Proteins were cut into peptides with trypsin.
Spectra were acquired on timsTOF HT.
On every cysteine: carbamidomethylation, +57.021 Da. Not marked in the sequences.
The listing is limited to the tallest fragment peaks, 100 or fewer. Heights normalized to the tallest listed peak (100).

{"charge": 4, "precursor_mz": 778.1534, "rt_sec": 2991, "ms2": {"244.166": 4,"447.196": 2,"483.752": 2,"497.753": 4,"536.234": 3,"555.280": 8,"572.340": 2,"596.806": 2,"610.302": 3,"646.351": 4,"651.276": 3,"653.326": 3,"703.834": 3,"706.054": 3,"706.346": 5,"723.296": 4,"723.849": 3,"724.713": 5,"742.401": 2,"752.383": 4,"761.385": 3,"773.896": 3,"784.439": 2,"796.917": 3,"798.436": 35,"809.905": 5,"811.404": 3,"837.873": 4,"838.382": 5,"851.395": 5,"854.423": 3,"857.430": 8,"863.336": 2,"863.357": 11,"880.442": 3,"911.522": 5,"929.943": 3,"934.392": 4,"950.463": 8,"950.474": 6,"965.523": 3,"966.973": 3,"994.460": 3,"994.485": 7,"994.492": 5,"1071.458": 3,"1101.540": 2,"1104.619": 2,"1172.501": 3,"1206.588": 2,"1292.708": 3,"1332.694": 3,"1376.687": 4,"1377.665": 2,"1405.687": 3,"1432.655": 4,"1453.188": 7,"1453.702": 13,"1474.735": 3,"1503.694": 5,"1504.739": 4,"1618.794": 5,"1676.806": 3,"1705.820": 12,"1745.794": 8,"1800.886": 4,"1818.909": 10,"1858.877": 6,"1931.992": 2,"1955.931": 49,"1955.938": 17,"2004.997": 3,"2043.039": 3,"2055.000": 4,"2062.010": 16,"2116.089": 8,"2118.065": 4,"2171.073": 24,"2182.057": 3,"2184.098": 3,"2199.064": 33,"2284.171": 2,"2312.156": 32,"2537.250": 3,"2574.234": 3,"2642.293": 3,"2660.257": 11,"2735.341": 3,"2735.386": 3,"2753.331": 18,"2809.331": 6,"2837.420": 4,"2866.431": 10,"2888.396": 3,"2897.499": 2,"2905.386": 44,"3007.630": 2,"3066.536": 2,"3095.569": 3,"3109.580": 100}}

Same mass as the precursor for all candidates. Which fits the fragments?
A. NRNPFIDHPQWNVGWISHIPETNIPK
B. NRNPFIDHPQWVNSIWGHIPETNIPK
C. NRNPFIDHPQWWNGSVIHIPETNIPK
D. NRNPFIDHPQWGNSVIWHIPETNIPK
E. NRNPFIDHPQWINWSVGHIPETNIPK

Choice B, NRNPFIDHPQWVNSIWGHIPETNIPK.

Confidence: 99%
Explained peaks:
y2	244.166
b8²⁺	497.753
internal PETNI	555.280
y5	572.340
b10²⁺	610.302
y11²⁺	646.351
b6	742.401
p-NH3⁴⁺	773.896
y7	798.436
b13²⁺	809.905
b7	857.430
b22³⁺	880.442
y8	911.522
b8	994.485
b11	1405.687
b12	1504.739
b13	1618.794
b14	1705.820
b15-H2O	1800.886
b15	1818.909
b16	2004.997
b17	2062.010
y18	2116.089
a18	2171.073
b18-NH3	2182.057
b18	2199.064
a19	2284.171
b19	2312.156
b23-H2O	2735.341
b23	2753.331
b24	2866.431
p	3109.580
Probable second peptide in the scan: SNPFSDFEKVPLAGNAFITHAPDNCTEK, charge 4, m/z 777.37; its peaks: y5 651.276, y7 863.357, y8 934.392, y9 1071.458, y10 1172.501, y12 1432.655, y13 1503.694, y16 1745.794, y17 1858.877, y18 1955.931, y19 2055.000, y23 2574.234, y26 2905.386